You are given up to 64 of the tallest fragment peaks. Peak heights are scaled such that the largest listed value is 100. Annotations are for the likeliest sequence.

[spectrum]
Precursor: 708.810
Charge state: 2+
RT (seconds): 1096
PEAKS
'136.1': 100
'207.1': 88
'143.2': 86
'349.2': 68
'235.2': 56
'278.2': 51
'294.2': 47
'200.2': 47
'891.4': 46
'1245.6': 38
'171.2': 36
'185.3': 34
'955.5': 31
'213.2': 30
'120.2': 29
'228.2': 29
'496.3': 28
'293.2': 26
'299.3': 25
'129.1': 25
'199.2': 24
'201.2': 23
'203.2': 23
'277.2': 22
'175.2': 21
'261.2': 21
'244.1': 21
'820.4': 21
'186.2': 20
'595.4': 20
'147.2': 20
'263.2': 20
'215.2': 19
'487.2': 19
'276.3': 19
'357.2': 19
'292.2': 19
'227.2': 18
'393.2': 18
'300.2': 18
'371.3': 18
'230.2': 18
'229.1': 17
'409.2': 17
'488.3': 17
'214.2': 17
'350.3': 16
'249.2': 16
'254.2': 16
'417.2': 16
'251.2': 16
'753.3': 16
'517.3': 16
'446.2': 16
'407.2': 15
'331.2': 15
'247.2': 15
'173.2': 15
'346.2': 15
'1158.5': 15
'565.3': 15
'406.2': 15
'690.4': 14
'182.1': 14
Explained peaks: [(147.2, "y1"), (278.2, "y2"), (393.2, "y3"), (565.3, "y5"), (955.5, "y9"), (235.2, "b2"), (349.2, "b3"), (129.1, "y1-H2O"), (261.2, "y2-NH3"), (446.2, "y4-H2O"), (331.2, "b3-H2O"), (207.1, "a2"), (136.1, "immonium Y"), (350.3, "b3 M+1")]
Hits: {"AYNIAM(ox)GDTADMK": "moderate", "AYNIAMGDTADM(ox)K": "very low"}
The fragments leave the site open.
Source protein: Hexamerin 70b (Hex70b, Q6J4Q1)
Protein positions: 177-189
Organism: Apis mellifera
Precursor neutral mass: 1415.605 Da

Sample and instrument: Derived from Apis mellifera. The sample: material: hemocytes; extract: cell-surface tryptic shaving peptides. Proteins were proteolysed with trypsin. Setup: Orbitrap Exploris 240, HCD. Fragment tolerance: 0.5 m/z.